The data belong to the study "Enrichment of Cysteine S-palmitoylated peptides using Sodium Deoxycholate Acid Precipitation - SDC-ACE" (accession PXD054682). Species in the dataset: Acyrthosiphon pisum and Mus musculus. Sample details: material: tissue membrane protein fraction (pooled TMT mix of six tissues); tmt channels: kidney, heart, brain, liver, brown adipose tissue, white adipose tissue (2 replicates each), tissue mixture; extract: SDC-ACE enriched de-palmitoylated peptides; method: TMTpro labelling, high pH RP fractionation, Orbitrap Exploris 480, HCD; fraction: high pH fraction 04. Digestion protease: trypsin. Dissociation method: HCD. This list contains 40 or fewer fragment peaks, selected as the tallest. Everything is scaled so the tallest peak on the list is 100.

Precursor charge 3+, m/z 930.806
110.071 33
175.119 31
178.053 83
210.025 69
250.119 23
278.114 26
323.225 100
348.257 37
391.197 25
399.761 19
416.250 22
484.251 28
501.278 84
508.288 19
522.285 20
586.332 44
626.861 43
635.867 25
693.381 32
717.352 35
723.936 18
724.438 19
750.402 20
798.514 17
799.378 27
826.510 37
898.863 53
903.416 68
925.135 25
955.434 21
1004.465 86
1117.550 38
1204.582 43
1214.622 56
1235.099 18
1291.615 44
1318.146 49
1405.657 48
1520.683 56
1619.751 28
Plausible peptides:
1. IISAHGC[Carbamidomethyl]K[TMTpro]VDNSSLTGESEPQTR [almost certain, 99%]
Modifications: carbamidomethylation on C7 and a TMTpro tag on K8 | Elemental formula: C109[13C]7H193N33[15N]2O42S | Theoretical neutral mass: 2789.3939 Da | Share of listed intensity explained: 52% | Backbone bonds with an ion: 11 of 22 | Species: Mus musculus | Measured neutral mass: 2789.396 Da | Order not shown by the fragments: I1-K8, G16-E17, S18-E19, P20-T22
Annotation: 175.12 = y_1+, 501.28 = y_4+, 717.35 = y_6+, 903.42 = y_8+, 1004.47 = y_9+, 1117.55 = y_10+, 1204.58 = y_11+, 1291.62 = y_12+, 1405.66 = y_13+, 1520.68 = y_14+, 1619.75 = y_15+, 586.33 = b_8++, 635.87 = b_9++, 693.38 = b_10++, 750.40 = b_11++, 484.25 = y_4-NH3+, 626.86 = b_9-H2O++, 925.14 = p-NH3+++, 110.07 = imm. H